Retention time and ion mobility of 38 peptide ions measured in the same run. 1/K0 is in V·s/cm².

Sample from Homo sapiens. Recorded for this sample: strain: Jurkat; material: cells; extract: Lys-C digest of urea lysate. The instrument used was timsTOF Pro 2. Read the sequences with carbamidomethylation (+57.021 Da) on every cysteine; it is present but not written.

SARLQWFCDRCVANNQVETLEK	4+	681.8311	31.6	0.889
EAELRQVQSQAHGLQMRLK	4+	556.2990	26.9	0.789
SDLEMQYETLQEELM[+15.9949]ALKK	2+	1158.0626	43.1	1.268
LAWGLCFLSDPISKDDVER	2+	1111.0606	41.2	1.268
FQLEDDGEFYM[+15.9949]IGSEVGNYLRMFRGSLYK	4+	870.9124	53.8	1.025
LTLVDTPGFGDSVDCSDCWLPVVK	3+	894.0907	47.3	0.993
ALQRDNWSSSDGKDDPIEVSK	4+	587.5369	24.7	0.858
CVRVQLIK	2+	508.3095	24.1	0.855
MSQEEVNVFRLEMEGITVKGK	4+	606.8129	37.3	0.836
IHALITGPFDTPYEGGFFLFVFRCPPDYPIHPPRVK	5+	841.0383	48.5	1.024
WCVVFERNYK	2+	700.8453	30.8	0.967
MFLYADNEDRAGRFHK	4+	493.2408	25.1	0.786
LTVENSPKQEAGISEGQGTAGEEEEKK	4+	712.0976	20.8	0.931
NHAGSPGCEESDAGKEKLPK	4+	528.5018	15.8	0.789
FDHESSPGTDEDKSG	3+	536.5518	15.0	0.746
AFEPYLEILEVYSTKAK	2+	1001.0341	46.4	1.225
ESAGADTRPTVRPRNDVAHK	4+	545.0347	14.2	0.778
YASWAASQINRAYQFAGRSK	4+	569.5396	33.0	0.838
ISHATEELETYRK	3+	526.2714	19.7	0.793
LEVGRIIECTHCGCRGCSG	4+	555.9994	26.0	0.805
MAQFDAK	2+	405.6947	20.0	0.731
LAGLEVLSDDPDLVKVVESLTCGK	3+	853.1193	53.5	1.046
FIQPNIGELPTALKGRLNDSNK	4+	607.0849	36.3	0.884
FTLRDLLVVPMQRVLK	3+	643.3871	46.5	0.905
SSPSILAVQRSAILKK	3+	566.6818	28.2	0.831
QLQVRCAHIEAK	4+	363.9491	19.1	0.722
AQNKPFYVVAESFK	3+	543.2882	33.7	0.803
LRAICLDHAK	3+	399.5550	20.2	0.714
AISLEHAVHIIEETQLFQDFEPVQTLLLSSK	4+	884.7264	55.3	1.054
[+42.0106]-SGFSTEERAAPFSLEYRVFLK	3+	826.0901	42.6	1.024
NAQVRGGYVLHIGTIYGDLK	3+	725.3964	34.3	0.971
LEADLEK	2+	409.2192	20.6	0.746
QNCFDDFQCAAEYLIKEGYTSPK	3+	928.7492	45.5	1.101
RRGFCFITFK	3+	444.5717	30.9	0.755
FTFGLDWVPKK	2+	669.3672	39.5	0.985
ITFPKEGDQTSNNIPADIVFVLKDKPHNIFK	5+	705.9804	40.7	0.935
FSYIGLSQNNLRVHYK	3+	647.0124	30.9	0.903
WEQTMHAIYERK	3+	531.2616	23.7	0.776